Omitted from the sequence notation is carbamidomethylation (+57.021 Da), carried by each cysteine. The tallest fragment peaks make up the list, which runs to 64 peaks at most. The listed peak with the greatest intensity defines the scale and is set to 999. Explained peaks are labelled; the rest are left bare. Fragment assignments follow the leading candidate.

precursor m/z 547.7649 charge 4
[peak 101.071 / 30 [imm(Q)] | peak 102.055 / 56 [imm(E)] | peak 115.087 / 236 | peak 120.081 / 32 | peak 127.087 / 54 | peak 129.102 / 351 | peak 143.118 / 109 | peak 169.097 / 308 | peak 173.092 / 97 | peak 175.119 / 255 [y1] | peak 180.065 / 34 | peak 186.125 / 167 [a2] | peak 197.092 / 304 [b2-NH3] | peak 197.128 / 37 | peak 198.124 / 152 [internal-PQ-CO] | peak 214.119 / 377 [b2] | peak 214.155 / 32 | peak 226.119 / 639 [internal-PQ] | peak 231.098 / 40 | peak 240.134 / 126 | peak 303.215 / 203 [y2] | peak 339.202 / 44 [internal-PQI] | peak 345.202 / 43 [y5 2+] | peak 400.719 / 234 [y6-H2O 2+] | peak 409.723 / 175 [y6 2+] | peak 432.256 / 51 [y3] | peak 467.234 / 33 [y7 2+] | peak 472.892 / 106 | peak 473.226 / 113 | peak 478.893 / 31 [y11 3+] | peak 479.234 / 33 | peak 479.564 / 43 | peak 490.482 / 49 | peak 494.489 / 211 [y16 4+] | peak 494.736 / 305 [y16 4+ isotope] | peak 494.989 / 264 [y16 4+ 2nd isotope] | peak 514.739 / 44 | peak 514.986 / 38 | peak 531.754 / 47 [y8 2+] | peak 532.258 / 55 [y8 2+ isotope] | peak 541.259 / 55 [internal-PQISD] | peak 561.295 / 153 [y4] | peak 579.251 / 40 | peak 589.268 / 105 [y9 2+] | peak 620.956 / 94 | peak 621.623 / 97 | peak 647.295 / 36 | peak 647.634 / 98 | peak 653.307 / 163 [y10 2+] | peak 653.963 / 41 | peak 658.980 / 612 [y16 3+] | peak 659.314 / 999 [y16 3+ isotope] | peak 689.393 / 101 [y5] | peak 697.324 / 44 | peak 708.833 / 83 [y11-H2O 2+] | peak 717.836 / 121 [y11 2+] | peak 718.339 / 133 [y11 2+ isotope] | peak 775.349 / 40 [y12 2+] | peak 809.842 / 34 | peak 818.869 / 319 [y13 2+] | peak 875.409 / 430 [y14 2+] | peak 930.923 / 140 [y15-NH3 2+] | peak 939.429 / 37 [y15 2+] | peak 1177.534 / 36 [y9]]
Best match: VNPQISDEKDEDEKEEKR (99%)
Modified residues: none | Chemical formula: C89H146N26O38 | Theoretical neutral mass: 2187.0291 Da | Share of listed intensity explained: 75% | Source protein: DNA (cytosine-5)-methyltransferase 1 (DNMT1, P26358) | Species: Homo sapiens | Observed mass: 2187.030 Da | Residues whose order the peaks leave open: V1-N2

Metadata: This one is from Homo sapiens. Proteins were digested with trypsin. These are HCD spectra.